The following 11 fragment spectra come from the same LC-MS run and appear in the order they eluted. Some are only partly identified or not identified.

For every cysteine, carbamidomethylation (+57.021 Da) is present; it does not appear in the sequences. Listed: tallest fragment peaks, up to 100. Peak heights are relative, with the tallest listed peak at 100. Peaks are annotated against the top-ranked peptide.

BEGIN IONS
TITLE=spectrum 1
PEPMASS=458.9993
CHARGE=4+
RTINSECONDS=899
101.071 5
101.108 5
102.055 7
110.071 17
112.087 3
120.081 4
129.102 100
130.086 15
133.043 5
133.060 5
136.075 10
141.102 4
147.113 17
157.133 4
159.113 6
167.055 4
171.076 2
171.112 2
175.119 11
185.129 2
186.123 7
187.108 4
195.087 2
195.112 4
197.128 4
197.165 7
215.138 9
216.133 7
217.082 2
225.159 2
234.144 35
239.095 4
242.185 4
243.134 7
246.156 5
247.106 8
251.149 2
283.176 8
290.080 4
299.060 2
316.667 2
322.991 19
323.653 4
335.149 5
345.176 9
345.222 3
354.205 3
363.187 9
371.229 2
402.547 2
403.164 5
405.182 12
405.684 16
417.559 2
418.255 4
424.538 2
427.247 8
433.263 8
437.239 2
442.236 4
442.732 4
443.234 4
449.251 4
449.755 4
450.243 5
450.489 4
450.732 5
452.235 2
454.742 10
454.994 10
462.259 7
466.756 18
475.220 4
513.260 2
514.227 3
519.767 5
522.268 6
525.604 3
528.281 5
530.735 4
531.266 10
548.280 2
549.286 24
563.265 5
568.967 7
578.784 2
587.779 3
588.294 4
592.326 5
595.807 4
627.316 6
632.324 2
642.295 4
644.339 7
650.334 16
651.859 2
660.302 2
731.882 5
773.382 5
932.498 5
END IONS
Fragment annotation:
mz,ion
147.113,y1
234.144,y2
363.187,y3
462.259,y4
549.286,y5
650.334,y6
932.498,y9
466.756,y9(2+)
651.859,y12(2+)
731.882,y13(2+)
568.967,y15(3+)
242.185,b2
371.229,b3
531.266,b4
644.339,b5
528.281,b9(2+)
592.326,b10(2+)
129.102,y1-H2O
130.086,y1-NH3
216.133,y2-H2O
345.176,y3-H2O
632.324,y6-H2O
316.667,y6-H2O(2+)
522.268,y10-H2O(2+)
225.159,b2-NH3
354.205,b3-NH3
514.227,b4-NH3
627.316,b5-NH3
442.236,b7-H2O(2+)
442.732,b7-NH3(2+)
519.767,b9-NH3(2+)
101.108,a1
454.742,parent-NH3(4+)
283.176,internal PGK
403.164,internal LEC
102.055,immonium E
133.043,immonium C(cam)
454.994,parent-NH3(4+) iso1
Assignment: KLECLKEPGKTSVESK
Posterior probability: 99%
Runners-up: nothing close
Elemental formula: C78H137N21O27S | Theoretical neutral mass: 1831.9713 Da

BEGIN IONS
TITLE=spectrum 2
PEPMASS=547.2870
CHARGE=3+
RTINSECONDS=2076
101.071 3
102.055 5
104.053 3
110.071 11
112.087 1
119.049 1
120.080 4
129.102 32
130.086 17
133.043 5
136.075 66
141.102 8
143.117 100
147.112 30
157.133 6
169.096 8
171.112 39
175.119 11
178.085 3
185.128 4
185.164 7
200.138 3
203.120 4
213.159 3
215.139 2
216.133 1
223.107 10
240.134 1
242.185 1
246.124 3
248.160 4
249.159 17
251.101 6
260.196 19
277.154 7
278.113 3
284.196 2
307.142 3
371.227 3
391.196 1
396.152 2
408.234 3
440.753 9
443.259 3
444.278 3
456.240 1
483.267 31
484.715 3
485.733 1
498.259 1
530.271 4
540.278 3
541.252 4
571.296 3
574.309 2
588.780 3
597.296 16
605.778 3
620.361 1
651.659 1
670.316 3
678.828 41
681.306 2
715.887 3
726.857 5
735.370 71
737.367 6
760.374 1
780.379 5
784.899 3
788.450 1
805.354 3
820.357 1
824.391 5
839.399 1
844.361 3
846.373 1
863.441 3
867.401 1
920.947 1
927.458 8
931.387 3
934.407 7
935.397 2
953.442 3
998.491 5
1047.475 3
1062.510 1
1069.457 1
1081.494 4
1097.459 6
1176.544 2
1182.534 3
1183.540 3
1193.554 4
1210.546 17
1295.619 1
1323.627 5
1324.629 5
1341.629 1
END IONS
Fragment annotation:
mz,ion
147.112,y1
260.196,y2
760.374,y6
540.278,y8(2+)
597.296,y9(2+)
678.828,y10(2+)
735.370,y11(2+)
784.899,y12(2+)
171.112,b2
284.196,b3
129.102,y1-H2O
130.086,y1-NH3
242.185,y2-H2O
371.227,y3-H2O
1062.510,y8-NH3
588.780,y9-NH3(2+)
670.316,y10-NH3(2+)
726.857,y11-NH3(2+)
863.441,b7-NH3
143.117,a2
185.164,internal VL-CO
213.159,internal VL
249.159,internal LY-CO
277.154,internal LY
278.113,internal YN
391.196,internal LYN
101.071,immonium Q
102.055,immonium E
112.087,immonium R-NH3
136.075,immonium Y
Assignment: AVLYNYRQN(deam)QELK
Posterior probability: 35%
Runners-up: AVLYNYRQNQ(deam)ELK - 35%; AVLYNYRQ(deam)NQELK - 30%

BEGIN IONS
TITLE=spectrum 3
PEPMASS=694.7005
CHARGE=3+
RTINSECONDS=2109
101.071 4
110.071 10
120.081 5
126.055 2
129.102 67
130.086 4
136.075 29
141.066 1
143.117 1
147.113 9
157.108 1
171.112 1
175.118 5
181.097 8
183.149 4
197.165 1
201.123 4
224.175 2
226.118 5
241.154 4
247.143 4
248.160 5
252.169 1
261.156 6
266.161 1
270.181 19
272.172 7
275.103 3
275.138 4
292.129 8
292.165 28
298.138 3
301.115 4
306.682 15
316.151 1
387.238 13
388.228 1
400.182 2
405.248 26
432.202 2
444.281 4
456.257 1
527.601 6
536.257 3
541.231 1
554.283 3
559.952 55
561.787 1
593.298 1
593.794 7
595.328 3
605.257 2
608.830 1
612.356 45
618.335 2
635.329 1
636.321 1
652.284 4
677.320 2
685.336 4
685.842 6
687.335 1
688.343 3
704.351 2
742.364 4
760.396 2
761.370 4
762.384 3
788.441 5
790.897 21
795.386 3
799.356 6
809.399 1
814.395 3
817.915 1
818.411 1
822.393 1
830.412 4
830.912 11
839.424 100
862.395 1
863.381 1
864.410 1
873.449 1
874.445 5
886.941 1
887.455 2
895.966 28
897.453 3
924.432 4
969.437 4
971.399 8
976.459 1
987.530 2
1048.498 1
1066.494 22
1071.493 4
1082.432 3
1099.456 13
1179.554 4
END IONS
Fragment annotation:
mz,ion
175.118,y1
272.172,y2
612.356,y5
306.682,y5(2+)
742.364,y13(2+)
790.897,y14(2+)
839.424,y15(2+)
559.952,y15(3+)
895.966,y16(2+)
292.165,b2
405.248,b3
157.108,y1-H2O
595.328,y5-NH3
830.412,y15-H2O(2+)
830.912,y15-NH3(2+)
887.455,y16-NH3(2+)
275.138,b2-NH3
387.238,b3-H2O
897.453,b16-NH3(2+)
292.129,internal GYA
110.071,immonium H
136.075,immonium Y
Assignment: YKLPPNTGYALHDPSRPR
Posterior probability: 90%
Runners-up: nothing close
Elemental formula: C94H144N28O26 | Theoretical neutral mass: 2081.0807 Da

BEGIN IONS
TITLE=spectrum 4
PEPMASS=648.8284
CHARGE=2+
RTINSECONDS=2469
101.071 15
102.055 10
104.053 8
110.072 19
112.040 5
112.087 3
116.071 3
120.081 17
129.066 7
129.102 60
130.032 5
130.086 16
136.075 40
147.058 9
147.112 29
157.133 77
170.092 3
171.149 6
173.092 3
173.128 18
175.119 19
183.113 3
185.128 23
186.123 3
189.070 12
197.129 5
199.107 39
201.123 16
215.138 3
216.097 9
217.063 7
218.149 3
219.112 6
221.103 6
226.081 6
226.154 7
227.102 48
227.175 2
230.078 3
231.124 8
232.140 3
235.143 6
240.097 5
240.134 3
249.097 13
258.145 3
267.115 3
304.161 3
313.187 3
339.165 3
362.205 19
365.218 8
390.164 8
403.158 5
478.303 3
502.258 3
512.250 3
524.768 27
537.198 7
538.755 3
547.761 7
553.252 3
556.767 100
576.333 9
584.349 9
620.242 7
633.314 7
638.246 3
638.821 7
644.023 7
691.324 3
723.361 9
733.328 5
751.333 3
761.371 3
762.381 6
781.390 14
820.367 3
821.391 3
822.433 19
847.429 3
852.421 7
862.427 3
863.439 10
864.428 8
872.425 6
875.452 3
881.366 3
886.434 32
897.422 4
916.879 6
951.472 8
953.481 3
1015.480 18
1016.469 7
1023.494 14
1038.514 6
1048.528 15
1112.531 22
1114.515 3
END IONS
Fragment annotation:
mz,ion
147.112,y1
362.205,y3
576.333,y5
723.361,y6
886.434,y7
1015.480,y8
1112.531,y9
556.767,y9(2+)
185.128,b2
129.102,y1-H2O
130.086,y1-NH3
258.145,y2-NH3
822.433,y7-CH4SO
951.472,y8-CH4SO
1048.528,y9-CH4SO
524.768,y9-CH4SO(2+)
547.761,y9-H2O(2+)
157.133,a2
390.164,internal PEY
537.198,internal PEYM(ox)
638.246,internal PEYM(ox)T
751.333,internal PEYM(ox)TI
101.071,immonium Q
102.055,immonium E
104.053,immonium M
136.075,immonium Y
Assignment: AIPEYM(ox)TISQK
Posterior probability: 99%
Runners-up: nothing close
Elemental formula: C57H93N13O19S | Theoretical neutral mass: 1295.6431 Da

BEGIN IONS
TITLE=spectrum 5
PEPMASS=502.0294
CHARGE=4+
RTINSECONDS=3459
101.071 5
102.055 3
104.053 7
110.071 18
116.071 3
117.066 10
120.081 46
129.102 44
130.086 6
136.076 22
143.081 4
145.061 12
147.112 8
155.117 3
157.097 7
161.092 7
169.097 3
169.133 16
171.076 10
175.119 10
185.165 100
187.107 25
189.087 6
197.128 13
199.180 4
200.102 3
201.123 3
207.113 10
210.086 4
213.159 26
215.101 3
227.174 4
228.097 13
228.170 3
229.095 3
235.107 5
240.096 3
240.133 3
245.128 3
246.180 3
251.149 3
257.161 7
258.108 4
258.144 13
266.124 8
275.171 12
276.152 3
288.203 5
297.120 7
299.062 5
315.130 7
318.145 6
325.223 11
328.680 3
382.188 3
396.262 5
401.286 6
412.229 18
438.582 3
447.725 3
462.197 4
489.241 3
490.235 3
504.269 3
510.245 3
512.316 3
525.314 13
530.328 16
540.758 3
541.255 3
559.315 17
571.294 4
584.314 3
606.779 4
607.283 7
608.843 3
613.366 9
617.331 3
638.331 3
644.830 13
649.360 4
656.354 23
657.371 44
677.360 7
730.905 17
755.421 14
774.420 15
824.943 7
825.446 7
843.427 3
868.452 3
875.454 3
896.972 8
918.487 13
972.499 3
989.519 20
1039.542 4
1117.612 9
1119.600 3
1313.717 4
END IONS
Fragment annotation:
mz,ion
147.112,y1
275.171,y2
412.229,y3
525.314,y4
656.354,y5
328.680,y5(2+)
755.421,y6
918.487,y7
989.519,y8
1117.612,y9
559.315,y9(2+)
608.843,y10(2+)
657.371,y11(2+)
438.582,y11(3+)
730.905,y12(2+)
774.420,y13(2+)
824.943,y14(2+)
868.452,y15(2+)
896.972,y16(2+)
213.159,b2
129.102,y1-H2O
130.086,y1-NH3
257.161,y2-H2O
258.144,y2-NH3
972.499,y8-NH3
617.331,b12-NH3(2+)
185.165,a2
117.066,internal GS-CO
145.061,internal GS
157.097,internal VG
161.092,internal ST-CO
169.133,internal PV-CO
171.076,internal ST-H2O
189.087,internal ST
197.128,internal PV
207.113,internal SF-CO
228.170,internal VK
235.107,internal SF
245.128,internal FP
251.149,internal LH
266.124,internal HQ
325.223,internal PVK
382.188,internal MLH
396.262,internal PVKA
510.245,internal MLHQ
101.071,immonium Q
104.053,immonium M
110.071,immonium H
120.081,immonium F
136.076,immonium Y
825.446,y14(2+) iso1
Assignment: IVGSTSFPVKAYVMLHQK
Posterior probability: 99%
Runners-up: nothing close
Elemental formula: C93H149N23O24S | Theoretical neutral mass: 2004.0867 Da

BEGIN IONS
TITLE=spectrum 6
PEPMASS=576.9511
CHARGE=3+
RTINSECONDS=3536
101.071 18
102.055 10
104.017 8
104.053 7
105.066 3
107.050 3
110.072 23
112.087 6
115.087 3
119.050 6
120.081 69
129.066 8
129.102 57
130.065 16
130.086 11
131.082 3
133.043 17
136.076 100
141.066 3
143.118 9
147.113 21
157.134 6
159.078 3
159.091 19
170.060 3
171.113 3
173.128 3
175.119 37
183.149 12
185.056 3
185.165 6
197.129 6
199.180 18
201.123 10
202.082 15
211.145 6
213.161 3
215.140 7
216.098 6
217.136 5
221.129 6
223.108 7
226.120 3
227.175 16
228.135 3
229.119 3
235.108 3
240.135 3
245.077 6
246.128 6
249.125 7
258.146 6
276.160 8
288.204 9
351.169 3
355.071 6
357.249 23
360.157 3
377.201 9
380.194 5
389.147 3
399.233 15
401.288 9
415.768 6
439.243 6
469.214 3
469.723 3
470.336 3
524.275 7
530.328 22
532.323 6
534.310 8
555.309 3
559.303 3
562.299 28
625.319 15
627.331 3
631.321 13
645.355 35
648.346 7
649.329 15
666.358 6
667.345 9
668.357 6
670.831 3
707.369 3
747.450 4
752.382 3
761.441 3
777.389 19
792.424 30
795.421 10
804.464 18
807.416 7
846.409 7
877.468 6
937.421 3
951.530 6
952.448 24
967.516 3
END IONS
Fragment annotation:
mz,ion
175.119,y1
288.204,y2
401.288,y3
530.328,y4
645.355,y5
792.424,y6
952.448,y7
399.233,b3
562.299,b4
649.329,b5
777.389,b6
937.421,b7
469.214,b7(2+)
631.321,b5-H2O
380.194,b6-H2O(2+)
199.180,internal LI-CO
216.098,internal SQ
227.175,internal LI
245.077,internal DE
101.071,immonium Q
102.055,immonium E
112.087,immonium R-NH3
120.081,immonium F
133.043,immonium C(cam)
136.076,immonium Y
Assignment: RELYSQCFDELIR
Posterior probability: 99%
Runners-up: nothing close
Elemental formula: C75H117N21O24S | Theoretical neutral mass: 1727.8301 Da

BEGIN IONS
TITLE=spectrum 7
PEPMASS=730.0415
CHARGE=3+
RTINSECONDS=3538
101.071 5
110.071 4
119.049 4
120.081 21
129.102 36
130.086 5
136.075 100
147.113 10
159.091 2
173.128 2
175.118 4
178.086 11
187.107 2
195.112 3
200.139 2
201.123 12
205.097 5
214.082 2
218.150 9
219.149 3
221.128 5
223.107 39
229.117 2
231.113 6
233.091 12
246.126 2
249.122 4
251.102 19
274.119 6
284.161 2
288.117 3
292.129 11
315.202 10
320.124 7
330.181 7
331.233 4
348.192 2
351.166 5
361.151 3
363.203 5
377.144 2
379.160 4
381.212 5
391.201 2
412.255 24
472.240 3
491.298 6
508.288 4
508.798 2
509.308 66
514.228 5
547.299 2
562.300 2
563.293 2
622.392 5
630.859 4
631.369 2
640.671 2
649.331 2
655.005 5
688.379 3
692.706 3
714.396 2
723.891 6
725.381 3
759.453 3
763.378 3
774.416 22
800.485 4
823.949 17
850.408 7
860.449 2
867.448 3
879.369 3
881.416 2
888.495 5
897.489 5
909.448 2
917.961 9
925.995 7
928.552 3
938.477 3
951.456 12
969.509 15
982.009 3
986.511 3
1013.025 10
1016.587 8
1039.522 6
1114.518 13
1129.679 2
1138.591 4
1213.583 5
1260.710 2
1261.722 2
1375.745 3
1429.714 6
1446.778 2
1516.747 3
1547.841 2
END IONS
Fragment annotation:
mz,ion
147.113,y1
218.150,y2
315.202,y3
412.255,y4
509.308,y5
622.392,y6
759.453,y7
888.495,y8
1016.587,y9
508.798,y9(2+)
1129.679,y10
1260.710,y11
630.859,y11(2+)
1375.745,y12
688.379,y12(2+)
1446.778,y13
723.891,y13(2+)
774.416,y14(2+)
823.949,y15(2+)
897.489,y16(2+)
925.995,y17(2+)
969.509,y18(2+)
1013.025,y19(2+)
251.102,b2
129.102,y1-H2O
130.086,y1-NH3
200.139,y2-H2O
201.123,y2-NH3
233.091,b2-H2O
320.124,b3-H2O
377.144,b4-H2O
223.107,a2
195.112,internal PP
205.097,internal GF
274.119,internal SGF-H2O
288.117,internal TAD
292.129,internal SGF
330.181,internal FVT-H2O
348.192,internal FVT
363.203,internal PPPA
379.160,internal SSGF
508.288,internal IKEH
110.071,immonium H
120.081,immonium F
136.075,immonium Y
1261.722,y11 iso1
Assignment: YSSGFVTADMIKEHLPPPAK
Posterior probability: 99%
Runners-up: nothing close
Elemental formula: C100H154N24O29S | Theoretical neutral mass: 2187.1034 Da

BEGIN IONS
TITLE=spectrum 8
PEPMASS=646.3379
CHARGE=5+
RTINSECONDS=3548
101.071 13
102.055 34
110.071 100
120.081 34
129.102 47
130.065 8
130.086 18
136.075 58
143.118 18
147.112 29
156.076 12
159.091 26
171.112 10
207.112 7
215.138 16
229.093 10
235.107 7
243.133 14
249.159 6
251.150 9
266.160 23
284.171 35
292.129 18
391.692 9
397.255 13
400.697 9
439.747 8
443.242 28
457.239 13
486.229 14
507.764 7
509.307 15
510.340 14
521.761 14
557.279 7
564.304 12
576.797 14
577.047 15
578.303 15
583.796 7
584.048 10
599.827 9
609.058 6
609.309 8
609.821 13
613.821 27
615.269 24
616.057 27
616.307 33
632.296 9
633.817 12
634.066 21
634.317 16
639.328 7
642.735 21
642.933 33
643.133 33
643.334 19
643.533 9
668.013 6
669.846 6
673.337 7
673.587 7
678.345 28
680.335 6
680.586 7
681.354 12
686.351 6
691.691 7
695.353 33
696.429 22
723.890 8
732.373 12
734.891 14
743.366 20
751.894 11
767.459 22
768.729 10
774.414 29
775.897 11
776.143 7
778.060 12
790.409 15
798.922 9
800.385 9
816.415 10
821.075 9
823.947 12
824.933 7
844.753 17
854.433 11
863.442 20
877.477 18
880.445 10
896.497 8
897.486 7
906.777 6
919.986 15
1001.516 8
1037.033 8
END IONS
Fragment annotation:
mz,ion
147.112,y1
284.171,y2
397.255,y3
510.340,y4
767.459,y6
896.497,y7
609.821,y10(2+)
678.345,y11(2+)
734.891,y12(2+)
798.922,y13(2+)
863.442,y14(2+)
919.986,y15(2+)
1001.516,y16(2+)
668.013,y16(3+)
1037.033,y17(2+)
691.691,y17(3+)
486.229,b4
615.269,b5
743.366,b6
800.385,b7
400.697,b7(2+)
457.239,b8(2+)
521.761,b9(2+)
578.303,b10(2+)
613.821,b11(2+)
695.353,b12(2+)
751.894,b13(2+)
816.415,b14(2+)
880.445,b15(2+)
732.373,b19(3+)
778.060,b20(3+)
821.075,b21(3+)
844.753,b22(3+)
906.777,b23(3+)
129.102,y1-H2O
130.086,y1-NH3
266.160,y2-H2O
439.747,y7-H2O(2+)
790.409,y13-NH3(2+)
854.433,y14-H2O(2+)
235.107,b4-NH3(2+)
391.692,b7-H2O(2+)
686.351,b12-H2O(2+)
642.735,parent-H2O(5+)
642.933,parent-NH3(5+)
143.118,internal GI-CO
171.112,internal GI
215.138,internal IE-CO
243.133,internal IE
251.150,internal LH
101.071,immonium Q
102.055,immonium E
110.071,immonium H
136.075,immonium Y
159.091,immonium W
643.133,parent-NH3(5+) iso1
643.334,parent-NH3(5+) iso2
643.533,parent-NH3(5+) iso3
Assignment: AREEEKGIELAYLEQLHGQHEAWLIHK
Posterior probability: 99%
Runners-up: nothing close
Elemental formula: C145H223N41O43 | Theoretical neutral mass: 3226.6523 Da

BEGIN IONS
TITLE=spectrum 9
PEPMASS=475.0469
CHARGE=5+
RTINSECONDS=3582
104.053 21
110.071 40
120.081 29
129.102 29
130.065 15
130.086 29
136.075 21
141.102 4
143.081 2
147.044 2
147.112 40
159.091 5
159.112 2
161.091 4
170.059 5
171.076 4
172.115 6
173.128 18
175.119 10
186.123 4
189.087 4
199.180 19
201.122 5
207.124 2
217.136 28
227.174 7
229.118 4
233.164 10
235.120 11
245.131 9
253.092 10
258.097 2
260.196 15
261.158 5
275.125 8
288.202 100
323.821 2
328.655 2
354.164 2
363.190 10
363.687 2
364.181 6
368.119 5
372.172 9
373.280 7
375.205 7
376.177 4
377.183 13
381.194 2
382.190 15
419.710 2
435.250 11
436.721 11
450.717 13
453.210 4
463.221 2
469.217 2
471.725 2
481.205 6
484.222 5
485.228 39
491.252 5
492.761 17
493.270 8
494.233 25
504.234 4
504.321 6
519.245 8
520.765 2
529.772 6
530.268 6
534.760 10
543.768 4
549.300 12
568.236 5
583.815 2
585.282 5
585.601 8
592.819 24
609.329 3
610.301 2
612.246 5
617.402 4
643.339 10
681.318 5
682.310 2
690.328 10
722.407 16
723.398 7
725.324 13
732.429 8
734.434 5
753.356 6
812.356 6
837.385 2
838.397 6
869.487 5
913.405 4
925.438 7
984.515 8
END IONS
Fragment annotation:
mz,ion
147.112,y1
260.196,y2
373.280,y3
504.321,y4
617.402,y5
732.429,y6
869.487,y7
435.250,y7(2+)
984.515,y8
492.761,y8(2+)
549.300,y9(2+)
592.819,y10(2+)
643.339,y11(2+)
245.131,b2
382.190,b3
519.245,b4
753.356,b6
377.183,b6(2+)
450.717,b7(2+)
494.233,b8(2+)
543.768,b9(2+)
585.601,b15(3+)
129.102,y1-H2O
130.086,y1-NH3
583.815,y10-H2O(2+)
364.181,b3-H2O
485.228,b8-H2O(2+)
534.760,b9-H2O(2+)
585.282,b10-H2O(2+)
925.438,b16-H2O(2+)
217.136,a2
491.252,a4
161.091,internal TS-CO
171.076,internal TS-H2O
173.128,internal VT-CO
189.087,internal TS
199.180,internal LI-CO
201.122,internal VT
227.174,internal LI
229.118,internal ID
253.092,internal DH
275.125,internal HH
368.119,internal DHD
453.210,internal SIDH
469.217,internal PHFS
481.205,internal IDHD
104.053,immonium M
110.071,immonium H
120.081,immonium F
Assignment: MIHHPHFSVTSIDHDIMLIK
Posterior probability: 99%
Runners-up: nothing close
Elemental formula: C107H167N29O28S2 | Theoretical neutral mass: 2370.1977 Da

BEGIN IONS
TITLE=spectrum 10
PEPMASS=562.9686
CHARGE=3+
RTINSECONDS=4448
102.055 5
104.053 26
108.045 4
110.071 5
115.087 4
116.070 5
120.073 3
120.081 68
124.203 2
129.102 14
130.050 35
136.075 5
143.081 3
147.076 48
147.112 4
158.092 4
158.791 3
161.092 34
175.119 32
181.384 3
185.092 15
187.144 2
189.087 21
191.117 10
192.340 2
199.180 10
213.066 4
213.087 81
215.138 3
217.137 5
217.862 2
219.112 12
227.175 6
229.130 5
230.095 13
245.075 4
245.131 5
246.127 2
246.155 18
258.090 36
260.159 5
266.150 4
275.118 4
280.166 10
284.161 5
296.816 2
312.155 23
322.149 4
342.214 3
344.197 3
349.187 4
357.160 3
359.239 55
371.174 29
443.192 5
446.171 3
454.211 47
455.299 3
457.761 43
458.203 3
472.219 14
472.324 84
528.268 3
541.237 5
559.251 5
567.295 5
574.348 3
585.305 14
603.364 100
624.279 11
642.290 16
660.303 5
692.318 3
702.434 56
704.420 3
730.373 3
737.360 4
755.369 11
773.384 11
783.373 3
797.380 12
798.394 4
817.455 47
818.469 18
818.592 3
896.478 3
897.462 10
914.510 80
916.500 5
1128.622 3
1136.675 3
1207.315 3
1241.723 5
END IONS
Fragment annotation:
mz,ion
175.119,y1
246.155,y2
359.239,y3
472.324,y4
603.364,y5
702.434,y6
817.455,y7
914.510,y8
457.761,y8(2+)
1241.723,y11
189.087,b2
446.171,b4
559.251,b5
660.303,b6
773.384,b7
158.092,y1-NH3
229.130,y2-NH3
342.214,y3-NH3
455.299,y4-NH3
541.237,b5-H2O
642.290,b6-H2O
755.369,b7-H2O
161.092,a2
185.092,internal SP
187.144,internal LT-CO
199.180,internal LL-CO
213.087,internal PD
215.138,internal LT
217.137,internal ML-CO
227.175,internal LL
230.095,internal PC-CO
245.131,internal ML
258.090,internal PC
312.155,internal PDV
344.197,internal VML
371.174,internal PCL
443.192,internal PDVM
458.203,internal SPCL
472.219,internal PCLT
585.305,internal PCLTL
104.053,immonium M
Assignment: TSPCLTLPDVMLLAR
Posterior probability: 99%
Runners-up: nothing close
Elemental formula: C73H127N19O22S2 | Theoretical neutral mass: 1685.8844 Da

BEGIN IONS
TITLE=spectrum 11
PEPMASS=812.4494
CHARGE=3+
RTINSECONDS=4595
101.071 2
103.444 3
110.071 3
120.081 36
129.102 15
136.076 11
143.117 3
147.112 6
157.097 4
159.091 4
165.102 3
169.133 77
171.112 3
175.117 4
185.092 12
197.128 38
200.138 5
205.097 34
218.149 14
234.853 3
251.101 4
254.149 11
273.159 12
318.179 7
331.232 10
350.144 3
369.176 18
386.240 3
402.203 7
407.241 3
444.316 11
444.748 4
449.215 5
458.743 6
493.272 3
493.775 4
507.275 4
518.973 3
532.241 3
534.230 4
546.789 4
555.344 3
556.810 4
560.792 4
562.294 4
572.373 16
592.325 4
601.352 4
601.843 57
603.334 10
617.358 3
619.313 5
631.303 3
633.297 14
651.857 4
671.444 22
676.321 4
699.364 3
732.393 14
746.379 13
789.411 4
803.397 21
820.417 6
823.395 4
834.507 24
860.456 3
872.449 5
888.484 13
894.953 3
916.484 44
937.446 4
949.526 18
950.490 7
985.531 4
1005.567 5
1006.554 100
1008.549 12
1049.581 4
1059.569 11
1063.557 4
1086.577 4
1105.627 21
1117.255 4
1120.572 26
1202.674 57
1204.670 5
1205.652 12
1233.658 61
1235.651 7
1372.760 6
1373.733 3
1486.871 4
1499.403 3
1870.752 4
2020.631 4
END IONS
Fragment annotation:
mz,ion
147.112,y1
218.149,y2
331.232,y3
444.316,y4
572.373,y5
671.444,y6
834.507,y7
949.526,y8
1006.554,y9
1105.627,y10
1202.674,y11
601.843,y11(2+)
1059.569,y20(2+)
205.097,b2
318.179,b3
1063.557,b10
1120.572,b11
560.792,b11(2+)
1233.658,b12
129.102,y1-H2O
200.138,y2-H2O
555.344,y5-NH3
143.117,internal GL-CO
157.097,internal VG
169.133,internal PV-CO
171.112,internal GL
185.092,internal PS
197.128,internal PV
254.149,internal PVG
350.144,internal PDH
369.176,internal PVGN(deam)
407.241,internal HVLG
449.215,internal PDHV
532.241,internal PVGN(deam)Y
534.230,internal PSPDH
562.294,internal PDHVL
631.303,internal PVGN(deam)YV
633.297,internal PSPDHV
101.071,immonium Q
110.071,immonium H
120.081,immonium F
136.076,immonium Y
Assignment: FGLPSPDHVLGLPVGN(deam)YVQLLAK
Posterior probability: 99%
Runners-up: nothing close
Elemental formula: C115H179N27O31 | Theoretical neutral mass: 2434.3260 Da

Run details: Sampled organism(s): Homo sapiens. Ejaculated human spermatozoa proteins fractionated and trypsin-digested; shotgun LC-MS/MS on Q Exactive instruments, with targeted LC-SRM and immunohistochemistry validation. Sample conditions: material: ejaculated spermatozoa. Enzymatic digestion was performed using trypsin. Dissociation method: HCD.